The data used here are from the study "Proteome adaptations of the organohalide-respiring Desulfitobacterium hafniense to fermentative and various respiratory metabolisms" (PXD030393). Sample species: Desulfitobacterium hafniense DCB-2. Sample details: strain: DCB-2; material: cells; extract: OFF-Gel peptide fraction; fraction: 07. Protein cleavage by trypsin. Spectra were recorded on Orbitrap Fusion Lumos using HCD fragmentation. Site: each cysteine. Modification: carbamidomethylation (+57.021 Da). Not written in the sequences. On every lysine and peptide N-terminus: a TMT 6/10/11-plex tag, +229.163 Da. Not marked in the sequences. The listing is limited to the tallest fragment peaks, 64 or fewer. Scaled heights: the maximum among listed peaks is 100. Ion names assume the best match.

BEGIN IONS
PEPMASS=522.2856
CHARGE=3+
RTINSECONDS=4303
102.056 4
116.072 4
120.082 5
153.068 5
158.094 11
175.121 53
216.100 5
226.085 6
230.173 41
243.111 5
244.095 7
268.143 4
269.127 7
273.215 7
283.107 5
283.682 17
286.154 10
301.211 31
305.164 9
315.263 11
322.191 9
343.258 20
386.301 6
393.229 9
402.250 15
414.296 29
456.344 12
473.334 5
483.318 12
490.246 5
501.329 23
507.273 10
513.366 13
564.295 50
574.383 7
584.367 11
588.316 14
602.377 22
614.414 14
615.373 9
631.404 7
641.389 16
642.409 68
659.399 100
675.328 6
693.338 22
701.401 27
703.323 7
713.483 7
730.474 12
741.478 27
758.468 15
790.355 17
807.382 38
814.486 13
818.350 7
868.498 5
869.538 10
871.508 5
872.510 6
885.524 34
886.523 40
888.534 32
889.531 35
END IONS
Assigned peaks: 102.056 [immonium E] | 120.082 [immonium F] | 158.094 [y1-NH3] | 175.121 [y1] | 216.100 [internal NE-CO] | 226.085 [internal NE-H2O] | 230.173 [cleaved tag] | 243.111 [internal GNA] | 244.095 [internal NE] | 273.215 [a1] | 301.211 [b1] | 305.164 [y2-NH3] | 322.191 [y2] | 386.301 [a2] | 393.229 [y3] | 414.296 [b2] | 473.334 [a3] | 483.318 [b3-H2O] | 490.246 [y4-NH3] | 501.329 [b3] | 507.273 [y4] | 564.295 [y5] | 574.383 [a4] | 584.367 [b4-H2O] | 602.377 [b4] | 631.404 [a5] | 641.389 [b5-H2O] | 659.399 [b5] | 675.328 [y6-H2O] | 693.338 [y6] | 730.474 [a6] | 758.468 [b6] | 790.355 [y7-NH3] | 807.382 [y7] | 872.510 [b7]
Possible peptides:
* ALSTGVNEGNAFR | 0.99
Mods: only the fixed ones; Chemical formula: C64[13C]4H110N19[15N]O22; Backbone bonds with an ion: 12 of 12; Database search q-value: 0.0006; From protein: Uncharacterized protein (Dhaf_0247, B8G0P6); Protein positions: 417-429; Order not fixed by the main ion series: none